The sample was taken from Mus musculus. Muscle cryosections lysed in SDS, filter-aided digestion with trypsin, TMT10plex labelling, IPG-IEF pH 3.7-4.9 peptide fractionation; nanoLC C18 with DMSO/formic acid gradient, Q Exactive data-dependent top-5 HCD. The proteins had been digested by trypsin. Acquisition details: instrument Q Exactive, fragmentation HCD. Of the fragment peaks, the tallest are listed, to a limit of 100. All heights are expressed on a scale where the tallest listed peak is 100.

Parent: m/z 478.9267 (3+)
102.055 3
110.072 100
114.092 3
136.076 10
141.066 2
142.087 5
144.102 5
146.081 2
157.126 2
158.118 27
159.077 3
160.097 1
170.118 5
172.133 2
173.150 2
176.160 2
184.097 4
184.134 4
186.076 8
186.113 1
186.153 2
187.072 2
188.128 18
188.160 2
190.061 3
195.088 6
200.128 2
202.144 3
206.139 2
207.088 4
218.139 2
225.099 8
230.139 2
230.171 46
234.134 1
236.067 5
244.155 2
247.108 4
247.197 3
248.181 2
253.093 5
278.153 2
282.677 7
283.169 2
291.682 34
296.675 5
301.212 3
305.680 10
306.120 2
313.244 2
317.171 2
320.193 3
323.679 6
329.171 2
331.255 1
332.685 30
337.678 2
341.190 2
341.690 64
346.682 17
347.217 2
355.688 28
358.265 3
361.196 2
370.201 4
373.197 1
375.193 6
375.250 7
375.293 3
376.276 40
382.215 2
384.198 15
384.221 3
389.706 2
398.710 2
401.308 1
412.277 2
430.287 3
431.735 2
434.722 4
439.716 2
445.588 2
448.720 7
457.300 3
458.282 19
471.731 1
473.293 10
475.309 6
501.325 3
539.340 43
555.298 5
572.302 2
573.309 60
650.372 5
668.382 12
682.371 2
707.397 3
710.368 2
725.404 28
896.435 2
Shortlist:
1. [+229.1629]-K[+100.0160]DHGEYK[+229.1629], strong
Modified residues: a TMT 6/10/11-plex tag on the N-terminus, succinylation on K1 and a TMT 6/10/11-plex tag on K7 | Formula: C58[13C]8H101N13[15N]2O20 | Calculated mass: 1433.7556 Da | Share of listed intensity explained: 57% | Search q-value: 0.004 | Protein: Myomesin 2 (Myom2, Q14BI5) | Protein positions: 1193-1199 | Neutral mass: 1433.758 Da | Stretches of unproven order: none
Annotation: y_1 = 376.276 | y_2 = 539.340 | y_3 = 668.382 | y_4 = 725.404 | y_5^2+ = 431.735 | b_1 = 458.282 | b_2 = 573.309 | b_3 = 710.368 | b_3^2+ = 355.688 | b_4^2+ = 384.198 | b_5 = 896.435 | b_5^2+ = 448.720 | y_1-18 = 358.265 | y_3-18 = 650.372 | y_4-18 = 707.397 | b_2-18 = 555.298 | b_2-18^2+ = 278.153 | b_3-18^2+ = 346.682 | b_4-18^2+ = 375.193 | b_5-18^2+ = 439.716 | a_1 = 430.287 | a_3 = 682.371 | internal-GE-28 = 159.077 | internal-GE = 187.072 | internal-HG = 195.088 | internal-DH-28 = 225.099 | internal-DH = 253.093 | immonium E = 102.055 | immonium H = 110.072 | immonium Y = 136.076 | cleaved tag = 230.171